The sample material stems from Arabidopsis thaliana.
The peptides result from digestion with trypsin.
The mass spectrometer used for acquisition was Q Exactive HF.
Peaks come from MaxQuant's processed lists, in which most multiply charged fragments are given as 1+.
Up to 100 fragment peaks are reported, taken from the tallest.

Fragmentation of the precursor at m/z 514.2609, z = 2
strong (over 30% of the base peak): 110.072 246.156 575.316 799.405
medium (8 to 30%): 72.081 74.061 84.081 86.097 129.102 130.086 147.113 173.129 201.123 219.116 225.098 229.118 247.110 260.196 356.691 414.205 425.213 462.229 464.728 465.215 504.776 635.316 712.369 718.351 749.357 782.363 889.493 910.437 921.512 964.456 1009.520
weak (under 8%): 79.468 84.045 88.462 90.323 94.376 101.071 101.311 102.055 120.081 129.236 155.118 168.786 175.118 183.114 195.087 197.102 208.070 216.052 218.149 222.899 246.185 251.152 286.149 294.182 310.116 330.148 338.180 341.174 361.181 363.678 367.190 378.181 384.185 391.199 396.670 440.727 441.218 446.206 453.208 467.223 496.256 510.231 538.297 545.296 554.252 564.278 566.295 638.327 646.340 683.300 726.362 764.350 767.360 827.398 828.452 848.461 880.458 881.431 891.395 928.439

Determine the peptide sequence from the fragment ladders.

The precursor is at m/z 514.2609, its charge is 2+, and its neutral mass is 1026.507 Da.

y ions, from the C-terminus, starting at water plus a proton (19.018):
y1 175.118: +156.100 = R
y2 246.156: +71.038 = A
y3 361.181: +115.025 = D
y4 462.229: +101.048 = T
y5 575.316: +113.087 = L/I
y6 712.369: +137.053 = H
y7 799.405: +87.036 = S
y8 928.439: +129.034 = E
Step from the final y ion to the whole peptide (MH+): 99.08 = V

b series, reading in from the N-terminus, initial value a proton (1.007):
b2 229.118: +228.111 = possibly D + L/I, or E + V, or M + P (order not shown)
b4 453.208: +224.090 = possibly H + S (order not shown)
b5 566.295: +113.087 = L/I
b7 782.363: +216.068 = possibly D + T, or E + S (order not shown)
From: last b ion; to: whole peptide (MH+ - H2O); difference: 227.14 = possibly A + R, or L/I + N, or Q + V (order not shown)

Matched to VESHLTDAR, 1026.509 Da calc. Caveat: nothing in these steps tells L from I.

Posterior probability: 0.99
Fragment annotation: {"72.081": "V immonium", "74.061": "T immonium", "84.045": "E-18 immonium", "86.097": "L/I immonium", "102.055": "E immonium", "110.072": "H immonium", "175.118": "y_1", "197.102": "internal-SH-28", "201.123": "a_2", "225.098": "internal-SH", "229.118": "b_2", "246.156": "y_2", "251.152": "internal-HL", "338.180": "internal-SHL", "356.691": "y_6^2", "361.181": "y_3", "391.199": "y_7-18^2", "425.213": "a_4", "453.208": "b_4", "462.229": "y_4", "464.728": "y_8^2", "467.223": "internal-ESHL", "538.297": "a_5", "566.295": "b_5", "575.316": "y_5", "712.369": "y_6", "764.350": "b_7-18", "782.363": "b_7", "799.405": "y_7", "910.437": "y_8-18", "928.439": "y_8"}